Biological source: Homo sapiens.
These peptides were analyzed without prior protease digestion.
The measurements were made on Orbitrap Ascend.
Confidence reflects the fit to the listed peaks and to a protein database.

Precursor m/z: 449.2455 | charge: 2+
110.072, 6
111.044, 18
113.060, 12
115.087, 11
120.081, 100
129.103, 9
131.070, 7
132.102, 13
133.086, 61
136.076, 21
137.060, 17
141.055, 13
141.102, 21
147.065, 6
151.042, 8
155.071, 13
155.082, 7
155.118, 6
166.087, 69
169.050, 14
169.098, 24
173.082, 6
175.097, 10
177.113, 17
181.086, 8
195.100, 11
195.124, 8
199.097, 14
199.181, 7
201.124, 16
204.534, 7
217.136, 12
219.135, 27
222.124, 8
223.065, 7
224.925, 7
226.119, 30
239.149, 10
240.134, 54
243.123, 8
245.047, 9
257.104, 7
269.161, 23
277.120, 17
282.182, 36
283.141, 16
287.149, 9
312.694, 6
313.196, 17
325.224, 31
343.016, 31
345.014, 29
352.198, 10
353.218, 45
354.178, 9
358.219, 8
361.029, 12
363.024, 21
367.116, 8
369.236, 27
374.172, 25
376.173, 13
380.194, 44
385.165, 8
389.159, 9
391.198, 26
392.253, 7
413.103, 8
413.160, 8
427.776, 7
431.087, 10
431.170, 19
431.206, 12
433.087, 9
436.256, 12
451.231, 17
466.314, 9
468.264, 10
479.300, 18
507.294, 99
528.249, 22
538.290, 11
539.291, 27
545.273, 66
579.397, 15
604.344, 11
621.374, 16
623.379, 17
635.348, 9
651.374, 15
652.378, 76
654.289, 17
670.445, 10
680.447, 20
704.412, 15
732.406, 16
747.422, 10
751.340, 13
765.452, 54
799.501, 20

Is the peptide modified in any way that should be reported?
Modifications to report: none.

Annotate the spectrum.
120.081: immonium F; 507.294: b6; 166.087: y1; 545.273: y5; 240.134: b3; 353.218: b4; 380.194: PGPQ internal; 282.182: PAL internal; 325.224: a4; 391.198: y3; 374.172: y3-NH3; 169.098: b2; 528.249: y5-NH3; 141.102: a2; 479.300: a6; 277.120: y2-NH3; 283.141: GPQ internal; 732.406: b8; 704.412: a8; 436.256: PALPG internal; 604.344: b7; 222.124: b3-H2O

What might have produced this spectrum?
APALPGPQF (almost certain, 99%)

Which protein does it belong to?
POU domain class 2-associating factor 1 (POU2AF1, Q16633), residues 197 to 205.

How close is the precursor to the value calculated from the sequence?
The calculated m/z equals 449.2451; accordingly, the error equals +0.9 ppm.